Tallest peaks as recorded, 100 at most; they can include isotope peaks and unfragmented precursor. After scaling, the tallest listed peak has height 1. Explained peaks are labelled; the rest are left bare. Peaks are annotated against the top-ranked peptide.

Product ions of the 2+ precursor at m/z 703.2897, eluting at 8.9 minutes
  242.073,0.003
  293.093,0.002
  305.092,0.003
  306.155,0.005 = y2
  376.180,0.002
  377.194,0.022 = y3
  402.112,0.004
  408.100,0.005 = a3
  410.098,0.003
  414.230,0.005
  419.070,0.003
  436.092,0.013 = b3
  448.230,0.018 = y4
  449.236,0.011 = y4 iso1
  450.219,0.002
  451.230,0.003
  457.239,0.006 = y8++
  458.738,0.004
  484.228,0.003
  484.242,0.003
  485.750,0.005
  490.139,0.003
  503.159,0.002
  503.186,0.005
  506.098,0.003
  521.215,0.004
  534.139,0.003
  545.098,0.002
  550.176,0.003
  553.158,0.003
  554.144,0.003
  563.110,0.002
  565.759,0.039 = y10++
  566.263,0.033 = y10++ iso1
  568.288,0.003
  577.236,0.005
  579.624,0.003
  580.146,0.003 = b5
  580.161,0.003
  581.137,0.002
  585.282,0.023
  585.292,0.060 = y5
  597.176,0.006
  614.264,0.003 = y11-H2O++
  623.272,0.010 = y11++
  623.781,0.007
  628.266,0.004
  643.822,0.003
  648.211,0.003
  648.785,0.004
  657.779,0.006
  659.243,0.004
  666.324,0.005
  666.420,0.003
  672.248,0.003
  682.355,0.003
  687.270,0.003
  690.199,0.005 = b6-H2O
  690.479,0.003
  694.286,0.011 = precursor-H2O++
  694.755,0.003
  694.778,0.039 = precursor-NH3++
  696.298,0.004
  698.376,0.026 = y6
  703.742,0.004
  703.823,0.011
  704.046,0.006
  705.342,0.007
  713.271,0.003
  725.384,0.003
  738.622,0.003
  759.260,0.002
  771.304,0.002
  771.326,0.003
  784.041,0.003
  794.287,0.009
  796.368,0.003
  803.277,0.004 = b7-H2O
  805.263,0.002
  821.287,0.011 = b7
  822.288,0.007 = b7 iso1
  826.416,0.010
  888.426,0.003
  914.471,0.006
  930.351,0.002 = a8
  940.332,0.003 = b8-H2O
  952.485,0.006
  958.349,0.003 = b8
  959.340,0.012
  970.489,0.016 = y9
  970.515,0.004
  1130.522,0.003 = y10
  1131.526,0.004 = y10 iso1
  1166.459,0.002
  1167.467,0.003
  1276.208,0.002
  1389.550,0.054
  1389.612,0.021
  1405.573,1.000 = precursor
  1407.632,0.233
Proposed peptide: C(cam)DC(cam)GSQLHAAMR
Match confidence: firm, 99%
PTMs: carbamidomethylation on C1 and carbamidomethylation on C3
Formula: C53H88N20O19S3
Theoretical neutral mass: 1404.5697 Da
Error: -3.4 ppm
Protein's organism: Akkermansia muciniphila

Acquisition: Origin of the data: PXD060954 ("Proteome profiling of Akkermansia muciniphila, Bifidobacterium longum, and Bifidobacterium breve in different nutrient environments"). Origin (species): Akkermansia muciniphila ATCC BAA-835. Recorded for this sample: strain: ATCC BAA-835; treatment: monoculture; medium: BHI base medium; material: cell pellet; time: 24 h. Peptides were produced with trypsin as the protease. The instrument was timsTOF Pro.